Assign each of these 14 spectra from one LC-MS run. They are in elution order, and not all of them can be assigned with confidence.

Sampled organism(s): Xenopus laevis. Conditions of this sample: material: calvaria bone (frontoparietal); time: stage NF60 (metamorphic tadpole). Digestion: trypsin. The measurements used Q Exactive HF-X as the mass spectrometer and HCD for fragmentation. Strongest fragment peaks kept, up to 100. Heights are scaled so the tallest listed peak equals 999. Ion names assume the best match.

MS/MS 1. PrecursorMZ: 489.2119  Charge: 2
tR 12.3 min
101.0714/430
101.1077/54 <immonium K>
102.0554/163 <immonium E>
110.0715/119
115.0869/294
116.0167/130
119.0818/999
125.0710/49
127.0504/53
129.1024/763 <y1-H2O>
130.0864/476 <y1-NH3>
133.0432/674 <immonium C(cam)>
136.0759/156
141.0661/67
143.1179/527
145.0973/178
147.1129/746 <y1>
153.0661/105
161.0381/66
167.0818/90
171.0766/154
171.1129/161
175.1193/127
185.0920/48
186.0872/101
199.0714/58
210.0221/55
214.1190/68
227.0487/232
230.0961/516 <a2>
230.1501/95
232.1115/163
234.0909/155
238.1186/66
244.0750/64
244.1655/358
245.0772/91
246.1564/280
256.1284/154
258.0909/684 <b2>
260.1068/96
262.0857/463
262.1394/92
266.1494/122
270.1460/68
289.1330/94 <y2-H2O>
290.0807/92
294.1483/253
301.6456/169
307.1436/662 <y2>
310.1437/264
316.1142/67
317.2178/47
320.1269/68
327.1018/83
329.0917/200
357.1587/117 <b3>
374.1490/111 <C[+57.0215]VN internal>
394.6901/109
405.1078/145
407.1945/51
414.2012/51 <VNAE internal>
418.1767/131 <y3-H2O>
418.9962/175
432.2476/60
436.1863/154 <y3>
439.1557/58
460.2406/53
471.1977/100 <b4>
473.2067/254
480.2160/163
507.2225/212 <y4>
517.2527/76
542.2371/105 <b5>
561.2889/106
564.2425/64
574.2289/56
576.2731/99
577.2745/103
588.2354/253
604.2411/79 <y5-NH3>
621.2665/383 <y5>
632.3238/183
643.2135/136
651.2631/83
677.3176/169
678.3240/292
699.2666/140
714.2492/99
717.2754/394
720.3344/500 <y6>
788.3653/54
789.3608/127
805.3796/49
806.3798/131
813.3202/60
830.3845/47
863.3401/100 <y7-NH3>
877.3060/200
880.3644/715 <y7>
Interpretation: PC[+57.0215]VNAEC[+57.0215]K
Confidence: 0.99
Also possible: none found
Bond coverage: 7 of 7

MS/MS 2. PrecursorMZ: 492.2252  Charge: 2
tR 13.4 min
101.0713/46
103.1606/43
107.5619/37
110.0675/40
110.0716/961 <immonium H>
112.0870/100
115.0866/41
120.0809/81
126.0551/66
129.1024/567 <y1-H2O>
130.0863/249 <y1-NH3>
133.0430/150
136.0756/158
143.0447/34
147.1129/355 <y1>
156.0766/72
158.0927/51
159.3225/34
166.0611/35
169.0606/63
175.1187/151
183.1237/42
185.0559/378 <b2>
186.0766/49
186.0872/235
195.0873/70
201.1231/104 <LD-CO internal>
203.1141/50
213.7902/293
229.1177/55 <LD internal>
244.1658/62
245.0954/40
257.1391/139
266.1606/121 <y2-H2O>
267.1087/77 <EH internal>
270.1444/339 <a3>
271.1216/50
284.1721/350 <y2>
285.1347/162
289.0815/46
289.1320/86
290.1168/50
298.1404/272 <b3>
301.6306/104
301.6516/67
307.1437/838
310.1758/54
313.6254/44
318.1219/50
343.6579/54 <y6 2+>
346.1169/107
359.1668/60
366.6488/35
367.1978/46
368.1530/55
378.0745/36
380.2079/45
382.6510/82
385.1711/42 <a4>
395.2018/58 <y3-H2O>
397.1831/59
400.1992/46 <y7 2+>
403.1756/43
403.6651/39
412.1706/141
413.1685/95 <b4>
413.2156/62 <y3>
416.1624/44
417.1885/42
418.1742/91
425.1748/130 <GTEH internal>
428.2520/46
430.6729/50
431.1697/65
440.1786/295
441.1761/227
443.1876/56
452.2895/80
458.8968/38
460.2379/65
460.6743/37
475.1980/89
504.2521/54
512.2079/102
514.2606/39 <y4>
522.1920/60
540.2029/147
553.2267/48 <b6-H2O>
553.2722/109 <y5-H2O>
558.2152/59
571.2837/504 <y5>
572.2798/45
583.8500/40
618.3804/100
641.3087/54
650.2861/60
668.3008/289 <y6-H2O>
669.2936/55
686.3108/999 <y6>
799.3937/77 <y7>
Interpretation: SN[-17.0265]LDGTEHK
Confidence: 0.75
Also possible: none found

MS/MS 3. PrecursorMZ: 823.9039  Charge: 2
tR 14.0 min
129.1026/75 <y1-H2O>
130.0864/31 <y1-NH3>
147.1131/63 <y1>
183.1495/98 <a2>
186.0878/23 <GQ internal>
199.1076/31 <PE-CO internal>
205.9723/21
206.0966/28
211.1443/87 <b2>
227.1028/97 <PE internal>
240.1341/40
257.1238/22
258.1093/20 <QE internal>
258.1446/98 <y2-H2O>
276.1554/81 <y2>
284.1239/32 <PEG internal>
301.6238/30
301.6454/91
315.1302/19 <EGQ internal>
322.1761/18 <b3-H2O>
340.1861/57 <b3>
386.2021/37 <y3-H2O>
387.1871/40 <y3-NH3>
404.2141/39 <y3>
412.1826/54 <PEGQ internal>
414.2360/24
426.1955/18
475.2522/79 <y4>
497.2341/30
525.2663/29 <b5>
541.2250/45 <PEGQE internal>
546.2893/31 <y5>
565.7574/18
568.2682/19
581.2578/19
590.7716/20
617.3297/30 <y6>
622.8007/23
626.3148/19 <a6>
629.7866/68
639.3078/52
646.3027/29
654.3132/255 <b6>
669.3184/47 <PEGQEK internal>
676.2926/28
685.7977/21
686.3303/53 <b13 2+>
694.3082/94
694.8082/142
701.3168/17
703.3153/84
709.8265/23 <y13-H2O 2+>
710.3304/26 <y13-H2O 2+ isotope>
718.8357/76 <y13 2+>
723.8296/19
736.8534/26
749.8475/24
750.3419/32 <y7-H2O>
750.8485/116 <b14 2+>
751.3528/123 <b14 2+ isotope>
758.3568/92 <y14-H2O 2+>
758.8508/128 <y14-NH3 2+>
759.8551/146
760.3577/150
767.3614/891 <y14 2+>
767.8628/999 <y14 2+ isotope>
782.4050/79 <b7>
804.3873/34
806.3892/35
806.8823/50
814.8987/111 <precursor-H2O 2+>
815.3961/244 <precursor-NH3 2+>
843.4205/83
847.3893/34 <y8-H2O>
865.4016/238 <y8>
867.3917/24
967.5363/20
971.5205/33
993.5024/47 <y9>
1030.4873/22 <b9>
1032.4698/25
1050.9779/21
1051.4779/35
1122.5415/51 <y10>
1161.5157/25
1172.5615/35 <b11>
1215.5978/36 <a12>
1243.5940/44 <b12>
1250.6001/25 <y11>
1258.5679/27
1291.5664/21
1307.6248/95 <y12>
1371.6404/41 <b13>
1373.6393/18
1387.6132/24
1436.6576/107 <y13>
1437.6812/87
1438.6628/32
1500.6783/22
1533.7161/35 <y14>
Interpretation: IPEGQEKPEAAAQEK with a sodium ion in place of a proton (+21.982 Da); the site is not settled
Confidence: 0.90
Also possible: none found

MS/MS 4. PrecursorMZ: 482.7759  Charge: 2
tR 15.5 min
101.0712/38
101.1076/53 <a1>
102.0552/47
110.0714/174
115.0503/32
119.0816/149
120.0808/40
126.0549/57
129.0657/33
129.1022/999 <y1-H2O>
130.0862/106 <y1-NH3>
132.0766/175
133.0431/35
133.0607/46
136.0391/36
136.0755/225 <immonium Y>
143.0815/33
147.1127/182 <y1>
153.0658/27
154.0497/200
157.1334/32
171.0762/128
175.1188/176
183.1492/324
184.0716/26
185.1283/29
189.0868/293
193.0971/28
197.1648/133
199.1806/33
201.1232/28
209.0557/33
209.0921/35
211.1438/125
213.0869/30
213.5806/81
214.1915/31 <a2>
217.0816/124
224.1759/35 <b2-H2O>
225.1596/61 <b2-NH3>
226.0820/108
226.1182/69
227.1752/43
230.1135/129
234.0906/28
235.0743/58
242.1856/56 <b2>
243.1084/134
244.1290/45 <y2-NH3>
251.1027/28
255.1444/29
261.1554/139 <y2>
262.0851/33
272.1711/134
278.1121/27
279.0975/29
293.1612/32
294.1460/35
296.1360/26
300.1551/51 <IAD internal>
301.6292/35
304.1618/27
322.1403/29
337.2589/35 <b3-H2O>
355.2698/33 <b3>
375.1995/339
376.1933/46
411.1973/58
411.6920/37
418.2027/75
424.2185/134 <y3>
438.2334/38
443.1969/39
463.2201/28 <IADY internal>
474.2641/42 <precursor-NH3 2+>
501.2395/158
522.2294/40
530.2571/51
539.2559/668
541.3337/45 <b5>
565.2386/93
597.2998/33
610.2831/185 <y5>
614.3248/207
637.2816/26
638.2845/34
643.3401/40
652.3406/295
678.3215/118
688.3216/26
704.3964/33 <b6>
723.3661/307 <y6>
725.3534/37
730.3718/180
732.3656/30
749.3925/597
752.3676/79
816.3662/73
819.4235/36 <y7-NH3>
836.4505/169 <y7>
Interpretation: KLIADYNK
Confidence: 0.99
Also possible: none found
Bond coverage: 6 of 7

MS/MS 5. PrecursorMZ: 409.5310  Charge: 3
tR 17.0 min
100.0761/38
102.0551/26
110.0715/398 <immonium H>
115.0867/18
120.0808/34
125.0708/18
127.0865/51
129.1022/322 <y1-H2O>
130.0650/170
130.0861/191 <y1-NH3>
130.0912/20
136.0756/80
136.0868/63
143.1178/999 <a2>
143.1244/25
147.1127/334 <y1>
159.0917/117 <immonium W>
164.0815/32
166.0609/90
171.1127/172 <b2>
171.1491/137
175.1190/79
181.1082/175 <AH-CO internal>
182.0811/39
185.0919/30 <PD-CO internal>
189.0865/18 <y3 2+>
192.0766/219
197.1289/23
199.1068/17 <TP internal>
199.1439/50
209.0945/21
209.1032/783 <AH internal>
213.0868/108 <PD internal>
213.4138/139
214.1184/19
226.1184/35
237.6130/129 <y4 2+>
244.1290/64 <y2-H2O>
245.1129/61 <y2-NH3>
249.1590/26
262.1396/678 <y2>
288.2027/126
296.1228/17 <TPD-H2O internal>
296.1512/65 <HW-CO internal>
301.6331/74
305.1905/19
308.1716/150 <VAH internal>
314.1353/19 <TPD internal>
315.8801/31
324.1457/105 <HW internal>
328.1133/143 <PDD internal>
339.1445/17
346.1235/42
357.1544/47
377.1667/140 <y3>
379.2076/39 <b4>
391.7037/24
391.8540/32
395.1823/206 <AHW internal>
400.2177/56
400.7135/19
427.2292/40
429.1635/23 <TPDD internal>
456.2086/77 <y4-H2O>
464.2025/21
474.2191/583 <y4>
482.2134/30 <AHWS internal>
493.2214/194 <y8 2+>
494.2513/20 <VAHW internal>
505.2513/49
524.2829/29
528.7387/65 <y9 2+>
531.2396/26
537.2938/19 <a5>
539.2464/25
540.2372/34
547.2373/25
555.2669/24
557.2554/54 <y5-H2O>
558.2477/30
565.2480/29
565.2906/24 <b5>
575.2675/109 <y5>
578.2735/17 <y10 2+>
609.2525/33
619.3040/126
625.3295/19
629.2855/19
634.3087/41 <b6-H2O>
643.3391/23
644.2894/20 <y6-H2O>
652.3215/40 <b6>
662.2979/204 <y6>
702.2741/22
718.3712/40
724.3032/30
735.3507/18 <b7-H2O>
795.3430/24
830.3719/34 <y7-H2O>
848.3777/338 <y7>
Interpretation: AVAHWSTPDDK
Confidence: 0.99
Also possible: none found
Bond coverage: 10 of 10 | Species: Xenopus laevis

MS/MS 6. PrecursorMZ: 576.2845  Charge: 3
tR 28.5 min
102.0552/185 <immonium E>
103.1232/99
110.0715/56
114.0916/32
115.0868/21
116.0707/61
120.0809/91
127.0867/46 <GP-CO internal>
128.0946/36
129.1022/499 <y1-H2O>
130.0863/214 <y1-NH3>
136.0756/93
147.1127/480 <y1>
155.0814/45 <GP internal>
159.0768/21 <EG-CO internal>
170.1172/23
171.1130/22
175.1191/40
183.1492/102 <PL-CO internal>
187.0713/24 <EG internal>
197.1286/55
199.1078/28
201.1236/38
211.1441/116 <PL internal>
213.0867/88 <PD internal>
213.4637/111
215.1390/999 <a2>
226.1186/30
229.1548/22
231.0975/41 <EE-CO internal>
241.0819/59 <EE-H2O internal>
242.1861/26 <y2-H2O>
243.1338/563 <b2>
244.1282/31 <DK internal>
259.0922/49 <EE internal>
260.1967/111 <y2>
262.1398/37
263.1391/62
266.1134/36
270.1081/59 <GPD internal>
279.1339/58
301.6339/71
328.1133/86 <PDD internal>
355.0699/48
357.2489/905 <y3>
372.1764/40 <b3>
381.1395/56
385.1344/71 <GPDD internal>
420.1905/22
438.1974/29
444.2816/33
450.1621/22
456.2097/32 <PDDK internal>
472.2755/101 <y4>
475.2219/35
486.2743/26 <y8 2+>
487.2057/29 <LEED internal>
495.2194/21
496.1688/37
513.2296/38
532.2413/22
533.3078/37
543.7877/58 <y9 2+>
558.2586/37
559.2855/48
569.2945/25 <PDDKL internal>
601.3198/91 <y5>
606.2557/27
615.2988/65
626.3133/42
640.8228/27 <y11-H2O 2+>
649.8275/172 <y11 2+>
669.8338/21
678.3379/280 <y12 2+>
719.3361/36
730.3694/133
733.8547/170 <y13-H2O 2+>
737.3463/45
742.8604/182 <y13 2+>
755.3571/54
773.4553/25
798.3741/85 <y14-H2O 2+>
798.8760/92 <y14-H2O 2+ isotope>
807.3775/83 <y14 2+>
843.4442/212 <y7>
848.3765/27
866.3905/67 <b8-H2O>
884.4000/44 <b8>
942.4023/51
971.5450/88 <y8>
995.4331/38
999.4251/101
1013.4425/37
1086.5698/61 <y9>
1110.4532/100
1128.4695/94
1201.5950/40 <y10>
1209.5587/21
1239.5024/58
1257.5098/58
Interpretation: LEEGPDDKLEEDPLK
Confidence: 0.75
Also possible: none found

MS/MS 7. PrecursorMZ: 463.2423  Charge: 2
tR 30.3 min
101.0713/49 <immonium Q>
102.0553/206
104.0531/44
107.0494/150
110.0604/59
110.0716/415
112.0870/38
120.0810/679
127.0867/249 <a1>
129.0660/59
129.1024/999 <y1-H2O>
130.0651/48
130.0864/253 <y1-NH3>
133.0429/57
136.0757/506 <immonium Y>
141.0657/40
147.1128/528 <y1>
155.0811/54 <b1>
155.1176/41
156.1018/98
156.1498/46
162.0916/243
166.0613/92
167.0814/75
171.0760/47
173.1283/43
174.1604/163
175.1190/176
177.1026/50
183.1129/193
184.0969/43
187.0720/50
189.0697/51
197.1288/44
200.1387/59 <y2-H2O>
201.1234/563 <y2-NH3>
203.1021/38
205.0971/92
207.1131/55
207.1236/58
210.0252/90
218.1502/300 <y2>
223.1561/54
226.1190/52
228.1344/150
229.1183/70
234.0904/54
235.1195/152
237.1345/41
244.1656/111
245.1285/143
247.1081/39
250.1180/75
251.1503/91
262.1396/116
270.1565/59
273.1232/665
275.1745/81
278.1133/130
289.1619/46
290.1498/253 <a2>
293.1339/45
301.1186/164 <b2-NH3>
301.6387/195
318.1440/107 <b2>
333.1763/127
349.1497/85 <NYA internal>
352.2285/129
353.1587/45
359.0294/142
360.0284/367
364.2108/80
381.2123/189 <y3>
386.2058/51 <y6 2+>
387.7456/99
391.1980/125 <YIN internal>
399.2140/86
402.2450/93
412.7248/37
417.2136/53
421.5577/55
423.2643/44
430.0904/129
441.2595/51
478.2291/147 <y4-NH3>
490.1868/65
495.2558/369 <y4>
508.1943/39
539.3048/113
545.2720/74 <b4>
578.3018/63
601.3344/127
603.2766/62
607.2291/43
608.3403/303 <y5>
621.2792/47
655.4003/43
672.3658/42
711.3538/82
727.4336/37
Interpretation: [+26.0157]-QYINYAK
Confidence: 0.90
Also possible: none found
Bond coverage: 6 of 6 | Species: Xenopus laevis

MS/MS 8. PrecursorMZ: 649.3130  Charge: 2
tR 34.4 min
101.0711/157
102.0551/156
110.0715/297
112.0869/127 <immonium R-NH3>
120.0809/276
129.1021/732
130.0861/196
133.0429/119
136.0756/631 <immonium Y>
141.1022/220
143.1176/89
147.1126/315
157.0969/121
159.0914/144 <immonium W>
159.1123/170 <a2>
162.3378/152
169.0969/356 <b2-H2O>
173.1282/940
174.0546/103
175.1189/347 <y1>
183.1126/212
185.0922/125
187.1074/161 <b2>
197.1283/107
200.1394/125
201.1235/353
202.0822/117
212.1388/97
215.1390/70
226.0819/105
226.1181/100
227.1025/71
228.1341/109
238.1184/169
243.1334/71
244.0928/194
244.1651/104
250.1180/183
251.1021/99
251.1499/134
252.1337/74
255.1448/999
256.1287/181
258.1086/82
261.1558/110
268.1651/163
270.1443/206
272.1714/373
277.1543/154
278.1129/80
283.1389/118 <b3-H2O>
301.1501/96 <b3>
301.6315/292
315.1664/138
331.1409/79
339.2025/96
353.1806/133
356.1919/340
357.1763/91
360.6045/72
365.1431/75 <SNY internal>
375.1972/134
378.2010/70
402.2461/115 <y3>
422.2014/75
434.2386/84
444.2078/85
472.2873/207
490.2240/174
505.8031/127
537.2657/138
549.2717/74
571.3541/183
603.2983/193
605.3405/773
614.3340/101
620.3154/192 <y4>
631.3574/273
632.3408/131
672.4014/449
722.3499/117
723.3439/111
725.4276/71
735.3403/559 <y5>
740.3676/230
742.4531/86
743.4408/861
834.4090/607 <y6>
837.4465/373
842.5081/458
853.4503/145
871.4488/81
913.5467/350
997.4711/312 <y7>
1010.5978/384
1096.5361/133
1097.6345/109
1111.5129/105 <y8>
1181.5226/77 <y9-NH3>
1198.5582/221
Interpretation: VSNYVDW[+31.9898]INR
Confidence: 0.90
Also possible: none found
Bond coverage: 7 of 9

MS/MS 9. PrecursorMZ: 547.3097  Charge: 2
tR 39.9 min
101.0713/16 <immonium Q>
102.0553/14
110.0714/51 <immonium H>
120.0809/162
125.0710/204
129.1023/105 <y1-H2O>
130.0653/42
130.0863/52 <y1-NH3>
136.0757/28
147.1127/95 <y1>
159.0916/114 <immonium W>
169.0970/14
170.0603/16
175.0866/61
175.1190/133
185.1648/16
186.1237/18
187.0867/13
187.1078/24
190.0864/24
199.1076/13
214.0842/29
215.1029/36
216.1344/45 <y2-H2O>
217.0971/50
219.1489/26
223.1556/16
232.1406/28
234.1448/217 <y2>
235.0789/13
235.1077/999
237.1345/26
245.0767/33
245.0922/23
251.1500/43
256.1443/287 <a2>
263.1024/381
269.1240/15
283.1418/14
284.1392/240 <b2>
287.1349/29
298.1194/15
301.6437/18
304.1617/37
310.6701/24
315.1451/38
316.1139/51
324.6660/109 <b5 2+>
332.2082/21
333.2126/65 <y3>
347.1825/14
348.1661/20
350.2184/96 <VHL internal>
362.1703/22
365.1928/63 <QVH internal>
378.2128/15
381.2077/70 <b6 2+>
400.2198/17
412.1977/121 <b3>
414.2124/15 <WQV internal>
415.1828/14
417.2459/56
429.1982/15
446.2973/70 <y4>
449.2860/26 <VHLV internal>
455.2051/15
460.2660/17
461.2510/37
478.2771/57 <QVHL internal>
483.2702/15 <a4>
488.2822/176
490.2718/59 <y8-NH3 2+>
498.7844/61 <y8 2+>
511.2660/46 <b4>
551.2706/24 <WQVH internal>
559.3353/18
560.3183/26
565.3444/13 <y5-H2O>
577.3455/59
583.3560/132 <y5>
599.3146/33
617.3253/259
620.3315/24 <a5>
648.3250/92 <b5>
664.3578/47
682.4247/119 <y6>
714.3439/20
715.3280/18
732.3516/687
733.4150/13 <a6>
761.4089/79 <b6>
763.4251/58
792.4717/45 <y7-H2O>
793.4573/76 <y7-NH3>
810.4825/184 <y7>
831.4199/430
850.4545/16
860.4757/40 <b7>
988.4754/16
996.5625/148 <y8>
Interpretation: PWQVHLVSK
Confidence: 0.99
Also possible: none found
Bond coverage: 8 of 8

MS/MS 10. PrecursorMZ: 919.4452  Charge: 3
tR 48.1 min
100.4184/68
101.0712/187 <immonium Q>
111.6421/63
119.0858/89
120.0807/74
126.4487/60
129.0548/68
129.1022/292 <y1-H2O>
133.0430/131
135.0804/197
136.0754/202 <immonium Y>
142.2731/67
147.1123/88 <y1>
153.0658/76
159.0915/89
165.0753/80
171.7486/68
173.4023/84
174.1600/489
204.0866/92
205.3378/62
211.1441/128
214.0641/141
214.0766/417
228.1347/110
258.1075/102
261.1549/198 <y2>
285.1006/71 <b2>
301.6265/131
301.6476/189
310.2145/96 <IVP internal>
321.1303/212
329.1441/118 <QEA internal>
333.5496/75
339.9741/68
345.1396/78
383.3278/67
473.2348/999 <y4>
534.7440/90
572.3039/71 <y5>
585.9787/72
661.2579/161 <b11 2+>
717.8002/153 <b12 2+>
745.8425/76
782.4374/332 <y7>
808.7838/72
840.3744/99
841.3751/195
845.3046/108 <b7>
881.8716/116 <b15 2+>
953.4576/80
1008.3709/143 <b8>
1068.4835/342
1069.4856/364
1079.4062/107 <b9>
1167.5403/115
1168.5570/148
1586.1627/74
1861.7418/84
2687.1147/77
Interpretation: M[+15.9949]HQDSTEYAQNLQEAIVPLVPN[+0.9840]NK
Confidence: 0.75
Also possible: MH[+15.9949]QDSTEYAQNLQEAIVPLVPN[+0.9840]NK (prob. 0.20)
Species: Xenopus laevis

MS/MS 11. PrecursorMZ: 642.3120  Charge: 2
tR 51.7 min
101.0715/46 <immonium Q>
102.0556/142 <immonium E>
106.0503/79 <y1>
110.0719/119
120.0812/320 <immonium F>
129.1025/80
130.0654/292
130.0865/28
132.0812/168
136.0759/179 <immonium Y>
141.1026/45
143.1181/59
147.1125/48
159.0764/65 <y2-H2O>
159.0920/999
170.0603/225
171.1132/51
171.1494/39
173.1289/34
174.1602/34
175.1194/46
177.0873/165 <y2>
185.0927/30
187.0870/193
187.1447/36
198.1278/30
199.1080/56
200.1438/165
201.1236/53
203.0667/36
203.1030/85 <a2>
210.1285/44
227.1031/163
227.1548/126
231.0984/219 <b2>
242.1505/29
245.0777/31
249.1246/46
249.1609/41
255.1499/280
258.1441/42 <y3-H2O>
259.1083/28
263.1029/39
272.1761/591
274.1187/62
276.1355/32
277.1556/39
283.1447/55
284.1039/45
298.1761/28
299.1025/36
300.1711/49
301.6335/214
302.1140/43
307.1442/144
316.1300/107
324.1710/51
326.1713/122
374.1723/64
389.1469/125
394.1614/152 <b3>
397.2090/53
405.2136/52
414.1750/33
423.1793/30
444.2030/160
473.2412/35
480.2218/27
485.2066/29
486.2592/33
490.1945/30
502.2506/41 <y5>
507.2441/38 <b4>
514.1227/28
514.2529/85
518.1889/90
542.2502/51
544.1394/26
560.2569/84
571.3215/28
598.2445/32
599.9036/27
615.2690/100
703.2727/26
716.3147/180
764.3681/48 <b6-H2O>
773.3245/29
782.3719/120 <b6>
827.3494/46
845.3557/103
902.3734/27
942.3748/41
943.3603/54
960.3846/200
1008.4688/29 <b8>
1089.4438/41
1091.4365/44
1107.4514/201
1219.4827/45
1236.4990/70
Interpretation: TEYIQFPEVAS
Confidence: 0.90
Also possible: none found
Bond coverage: 7 of 10

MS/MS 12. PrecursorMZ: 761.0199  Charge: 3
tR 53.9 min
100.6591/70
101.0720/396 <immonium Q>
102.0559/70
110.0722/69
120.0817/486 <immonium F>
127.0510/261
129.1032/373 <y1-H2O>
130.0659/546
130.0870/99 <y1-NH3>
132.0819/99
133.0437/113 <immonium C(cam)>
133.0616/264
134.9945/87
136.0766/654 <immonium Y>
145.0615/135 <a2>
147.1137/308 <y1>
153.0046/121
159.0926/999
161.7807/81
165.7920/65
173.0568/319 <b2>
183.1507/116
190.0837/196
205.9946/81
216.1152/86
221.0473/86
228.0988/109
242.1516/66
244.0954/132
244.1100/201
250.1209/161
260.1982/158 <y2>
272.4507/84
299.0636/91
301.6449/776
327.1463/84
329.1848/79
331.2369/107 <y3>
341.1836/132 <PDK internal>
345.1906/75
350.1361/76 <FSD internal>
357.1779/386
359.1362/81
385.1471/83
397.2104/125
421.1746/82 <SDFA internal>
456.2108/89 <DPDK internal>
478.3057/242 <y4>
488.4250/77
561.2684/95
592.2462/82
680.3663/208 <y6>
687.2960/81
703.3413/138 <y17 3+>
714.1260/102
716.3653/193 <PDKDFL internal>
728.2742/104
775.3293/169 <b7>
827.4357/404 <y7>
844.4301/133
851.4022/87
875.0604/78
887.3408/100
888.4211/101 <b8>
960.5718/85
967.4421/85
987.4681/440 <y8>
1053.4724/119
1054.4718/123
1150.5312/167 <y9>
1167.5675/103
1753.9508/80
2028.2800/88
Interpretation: GDPDKDFLQNYC[+57.0215]FSDFALK picked at isotope +1
Confidence: 0.90
Also possible: none found
Bond coverage: 11 of 18 | Species: Xenopus laevis

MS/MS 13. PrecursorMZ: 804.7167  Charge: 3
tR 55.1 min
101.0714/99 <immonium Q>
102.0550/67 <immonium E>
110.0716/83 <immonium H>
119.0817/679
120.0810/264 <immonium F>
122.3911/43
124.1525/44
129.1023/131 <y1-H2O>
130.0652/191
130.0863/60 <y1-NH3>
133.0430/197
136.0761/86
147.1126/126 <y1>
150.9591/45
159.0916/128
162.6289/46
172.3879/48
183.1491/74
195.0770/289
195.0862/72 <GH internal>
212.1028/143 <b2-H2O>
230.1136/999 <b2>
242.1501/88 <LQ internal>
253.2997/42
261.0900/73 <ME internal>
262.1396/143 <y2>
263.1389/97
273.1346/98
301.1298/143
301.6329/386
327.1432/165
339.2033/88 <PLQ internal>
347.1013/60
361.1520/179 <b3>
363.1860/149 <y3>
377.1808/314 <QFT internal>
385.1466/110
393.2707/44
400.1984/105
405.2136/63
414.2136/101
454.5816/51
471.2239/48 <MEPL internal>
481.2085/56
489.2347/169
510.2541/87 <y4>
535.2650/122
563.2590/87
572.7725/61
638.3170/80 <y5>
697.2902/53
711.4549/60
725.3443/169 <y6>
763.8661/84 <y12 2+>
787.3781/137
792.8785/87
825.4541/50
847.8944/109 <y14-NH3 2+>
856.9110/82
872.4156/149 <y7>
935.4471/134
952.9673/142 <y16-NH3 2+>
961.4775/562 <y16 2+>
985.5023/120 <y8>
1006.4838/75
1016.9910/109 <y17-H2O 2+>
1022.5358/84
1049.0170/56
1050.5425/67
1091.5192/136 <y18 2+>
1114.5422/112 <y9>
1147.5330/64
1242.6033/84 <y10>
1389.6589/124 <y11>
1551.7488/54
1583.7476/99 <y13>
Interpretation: TQMEPLQGHFQELFSQFTDK picked at isotope +1
Confidence: 0.99
Also possible: none found
Bond coverage: 16 of 19 | Species: Xenopus laevis

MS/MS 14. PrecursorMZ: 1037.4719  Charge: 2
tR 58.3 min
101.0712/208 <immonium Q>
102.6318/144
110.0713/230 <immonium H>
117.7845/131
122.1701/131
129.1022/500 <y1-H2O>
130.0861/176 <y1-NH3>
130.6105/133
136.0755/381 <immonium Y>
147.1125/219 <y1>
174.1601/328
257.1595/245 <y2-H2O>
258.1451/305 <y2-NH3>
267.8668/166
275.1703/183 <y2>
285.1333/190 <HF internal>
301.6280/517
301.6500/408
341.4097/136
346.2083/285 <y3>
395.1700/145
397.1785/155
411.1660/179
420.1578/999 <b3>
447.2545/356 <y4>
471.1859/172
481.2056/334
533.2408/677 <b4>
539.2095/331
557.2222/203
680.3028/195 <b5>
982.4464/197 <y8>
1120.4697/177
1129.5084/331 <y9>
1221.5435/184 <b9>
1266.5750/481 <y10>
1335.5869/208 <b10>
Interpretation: C[+39.9949]YLIFQHFENYETAQK
Confidence: 0.70
Also possible: none found